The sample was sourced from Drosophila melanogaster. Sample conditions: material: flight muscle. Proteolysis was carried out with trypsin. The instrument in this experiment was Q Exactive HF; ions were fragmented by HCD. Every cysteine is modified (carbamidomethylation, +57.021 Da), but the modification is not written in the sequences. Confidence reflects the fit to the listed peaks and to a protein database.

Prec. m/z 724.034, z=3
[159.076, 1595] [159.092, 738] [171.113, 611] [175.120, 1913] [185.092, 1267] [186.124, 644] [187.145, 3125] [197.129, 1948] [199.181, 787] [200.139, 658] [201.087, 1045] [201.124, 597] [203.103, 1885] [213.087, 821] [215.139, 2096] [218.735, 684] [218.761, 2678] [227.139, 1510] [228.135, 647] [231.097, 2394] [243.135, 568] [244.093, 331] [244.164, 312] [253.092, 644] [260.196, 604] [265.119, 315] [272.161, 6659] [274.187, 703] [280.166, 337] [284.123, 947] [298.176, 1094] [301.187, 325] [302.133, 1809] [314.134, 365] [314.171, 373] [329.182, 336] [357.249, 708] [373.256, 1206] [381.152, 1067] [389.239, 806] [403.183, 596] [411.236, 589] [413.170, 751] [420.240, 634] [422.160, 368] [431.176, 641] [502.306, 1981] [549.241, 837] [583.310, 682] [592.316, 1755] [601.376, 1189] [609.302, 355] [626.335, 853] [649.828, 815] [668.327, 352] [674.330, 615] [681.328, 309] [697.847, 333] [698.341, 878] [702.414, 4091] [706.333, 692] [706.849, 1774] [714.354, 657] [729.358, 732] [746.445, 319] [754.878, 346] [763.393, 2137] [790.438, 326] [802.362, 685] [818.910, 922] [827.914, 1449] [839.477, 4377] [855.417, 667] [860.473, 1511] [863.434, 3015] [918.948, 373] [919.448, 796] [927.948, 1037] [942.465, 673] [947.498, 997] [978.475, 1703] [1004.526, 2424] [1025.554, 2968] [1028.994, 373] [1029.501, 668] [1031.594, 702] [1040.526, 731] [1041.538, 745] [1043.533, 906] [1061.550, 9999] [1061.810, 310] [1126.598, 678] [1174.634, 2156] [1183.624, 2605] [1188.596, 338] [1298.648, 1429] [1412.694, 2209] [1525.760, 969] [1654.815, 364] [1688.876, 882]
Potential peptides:
1) ITTEAELNDGTWHTVEVVR (prob. 99%)
Bonds covered: 17 of 18
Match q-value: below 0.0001
Observed mass: 2169.080 Da
Marked peaks: y1 +R at 175.120, y2 +V at 274.187, y3 +V at 373.256, y5++ +VE at 301.187, y6 +T at 702.414, y7 +H at 839.477, y7++ at 420.240, y8 +W at 1025.554, y9 +T at 1126.598, y10 +G at 1183.624, y10++ at 592.316, y11 +D at 1298.648, y11++ at 649.828, y12 +N at 1412.694, y12++ at 706.849, y13 +L at 1525.760, y13++ at 763.393, y14 +E at 1654.815, y14++ at 827.914, y15++ +A at 863.434, y16++ +E at 927.948, y17++ +T at 978.475, y18++ +T at 1028.994, b2 +IT at 215.139, y7-H2O++ at 411.236, y10-H2O++ at 583.310, y12-H2O++ at 697.847, y12-NH3++ at 698.341, y13-NH3++ at 754.878, y14-H2O++ at 818.910, y16-H2O++ at 918.948, y16-NH3++ at 919.448, b2-H2O at 197.129, b3-H2O at 298.176, b8-NH3 at 855.417, a2 at 187.145, TT-H2O internal at 185.092, LN-CO internal at 200.139, EA internal at 201.087, TV internal at 201.124, TT internal at 203.103, TE-H2O internal at 213.087, LN internal at 228.135, TE internal at 231.097, EL internal at 243.135, TEA-H2O internal at 284.123, TEA internal at 302.133, AEL internal at 314.171, TTEA internal at 403.183, TEAE internal at 431.176, imm(W) at 159.092, y18++ iso1 at 1029.501
Likely interfering peptide: TGLIGGSGTAEIELK (2+), giving b2 at 159.076, y2 at 260.196, b3 at 272.161, y3 at 389.239, y8 at 860.473, y10 at 1004.526, y11 at 1061.550, y12 at 1174.634